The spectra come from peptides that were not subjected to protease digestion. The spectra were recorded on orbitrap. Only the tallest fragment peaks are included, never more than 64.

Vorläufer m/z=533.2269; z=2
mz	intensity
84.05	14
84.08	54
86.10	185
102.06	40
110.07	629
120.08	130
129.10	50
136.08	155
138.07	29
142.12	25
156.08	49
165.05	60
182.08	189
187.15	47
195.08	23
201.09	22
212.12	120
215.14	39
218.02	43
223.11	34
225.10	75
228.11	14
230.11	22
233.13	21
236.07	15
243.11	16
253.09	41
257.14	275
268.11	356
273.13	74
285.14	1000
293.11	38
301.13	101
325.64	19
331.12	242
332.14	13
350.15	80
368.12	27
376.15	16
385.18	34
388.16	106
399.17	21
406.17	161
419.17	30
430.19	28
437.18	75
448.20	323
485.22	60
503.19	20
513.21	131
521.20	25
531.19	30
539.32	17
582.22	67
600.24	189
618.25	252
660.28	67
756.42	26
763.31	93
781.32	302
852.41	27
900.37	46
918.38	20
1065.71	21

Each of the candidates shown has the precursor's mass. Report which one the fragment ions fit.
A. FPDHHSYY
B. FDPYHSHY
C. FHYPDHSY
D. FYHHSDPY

C
Matched b and y fragment ions: 2 for A, 4 for B, 10 for C and 4 for D.

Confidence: near certain, 99%
Assignments: 182.08: y1; 406.17: y3; 521.20: y4; 618.25: y5; 781.32: y6; 918.38: y7; 285.14: b2; 448.20: b3; 660.28: b5; 399.17: b6++; 388.16: y3-H2O; 503.19: y4-H2O; 600.24: y5-H2O; 763.31: y6-H2O; 900.37: y7-H2O; 430.19: b3-H2O; 257.14: a2; 225.10: internal-HS; 253.09: internal-DH; 273.13: internal-HY-CO; 301.13: internal-HY; 350.15: internal-PDH; 376.15: internal-YPD; 437.18: internal-PDHS; 513.21: internal-HYPD; 110.07: imm(H); 120.08: imm(F); 136.08: imm(Y)